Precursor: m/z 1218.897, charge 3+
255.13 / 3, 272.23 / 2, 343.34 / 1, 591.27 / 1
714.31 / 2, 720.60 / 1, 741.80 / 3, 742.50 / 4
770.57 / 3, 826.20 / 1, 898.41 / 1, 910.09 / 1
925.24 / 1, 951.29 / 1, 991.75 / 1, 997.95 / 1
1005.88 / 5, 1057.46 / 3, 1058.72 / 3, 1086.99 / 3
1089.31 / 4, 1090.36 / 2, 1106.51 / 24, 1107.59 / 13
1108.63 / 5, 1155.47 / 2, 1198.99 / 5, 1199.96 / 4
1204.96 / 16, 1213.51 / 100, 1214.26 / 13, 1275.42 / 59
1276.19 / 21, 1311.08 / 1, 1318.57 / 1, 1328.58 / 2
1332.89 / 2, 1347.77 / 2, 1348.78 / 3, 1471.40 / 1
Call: GPANGFR[+14.0157]GGYDGYRPSFSNTPNSGYSQSQFTAPR
Certainty: 35%
Observed mass: 3653.669 Da
Fragment ions:
mz,ion
255.13,y2-NH3
741.80,b14++
1058.72,b20++
1106.51,b11
1107.59,b11 iso1
1275.42,y23++

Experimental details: Sample species: Mus musculus. The sample: strain: TX1072 female embryonic stem cell line or derived clone; material: embryonic stem cell nuclear extract; extract: anti-FLAG immunoprecipitation, on-bead digest. Proteolytic enzyme: trypsin. Tandem mass spectra were obtained on Orbitrap Fusion by means of HCD fragmentation. Fragments were measured at unit resolution, so match them within 0.5 m/z.